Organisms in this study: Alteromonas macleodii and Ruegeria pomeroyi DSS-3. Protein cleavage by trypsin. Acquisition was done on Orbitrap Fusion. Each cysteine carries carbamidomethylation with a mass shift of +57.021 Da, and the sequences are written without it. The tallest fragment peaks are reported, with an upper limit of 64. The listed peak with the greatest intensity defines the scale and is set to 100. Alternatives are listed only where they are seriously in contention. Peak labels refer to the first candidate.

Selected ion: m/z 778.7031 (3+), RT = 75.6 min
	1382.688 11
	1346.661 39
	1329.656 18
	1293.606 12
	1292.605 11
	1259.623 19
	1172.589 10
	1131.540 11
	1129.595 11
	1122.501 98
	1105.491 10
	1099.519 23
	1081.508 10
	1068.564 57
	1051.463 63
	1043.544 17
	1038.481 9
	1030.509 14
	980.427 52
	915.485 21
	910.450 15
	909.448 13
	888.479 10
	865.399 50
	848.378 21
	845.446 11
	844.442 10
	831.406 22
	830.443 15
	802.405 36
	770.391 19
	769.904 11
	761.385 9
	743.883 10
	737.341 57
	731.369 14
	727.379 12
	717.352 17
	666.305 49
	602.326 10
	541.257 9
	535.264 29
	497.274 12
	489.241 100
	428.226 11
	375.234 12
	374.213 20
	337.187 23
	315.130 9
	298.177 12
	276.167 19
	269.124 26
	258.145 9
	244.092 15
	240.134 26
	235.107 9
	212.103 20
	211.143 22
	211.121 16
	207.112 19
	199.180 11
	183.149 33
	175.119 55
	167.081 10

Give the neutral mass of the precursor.
Subtract 1.00728 from the m/z and multiply the result by 3: 2333.087 Da.

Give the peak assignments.
175.119 (y1+), 276.167 (y2+), 375.234 (y3+), 535.264 (y4+), 666.305 (y5+), 737.341 (y6+), 865.399 (y7+), 980.427 (y8+), 1051.463 (y9+), 1122.501 (y10+), 1292.605 (y12+), 258.145 (b2+), 717.352 (b7+), 831.406 (b8+), 1099.519 (b11+), 848.378 (y7-NH3+), 240.134 (b2-H2O+), 497.274 (b5-H2O+), 910.450 (b9-H2O+), 1081.508 (b11-H2O+), 541.257 (b11-H2O++), 212.103 (NP internal), 244.092 (DQ internal), 269.124 (PNG internal), 315.130 (ADQ internal), 1293.606 (y12+ iso1)

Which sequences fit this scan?
EKGTVAMNPNGIAADQAMCVTR - 99%
Probable co-eluting peptide: PLSSEQLAEIDAQR, 2+, precursor 778.90. Ions: 211.143 (b2+), 298.177 (b3+), 374.213 (y3+), 489.241 (y4+), 602.326 (y5+), 731.369 (y6+), 802.405 (y7+), 915.485 (y8+), 1043.544 (y9+), 1172.589 (y10+), 1259.623 (y11+)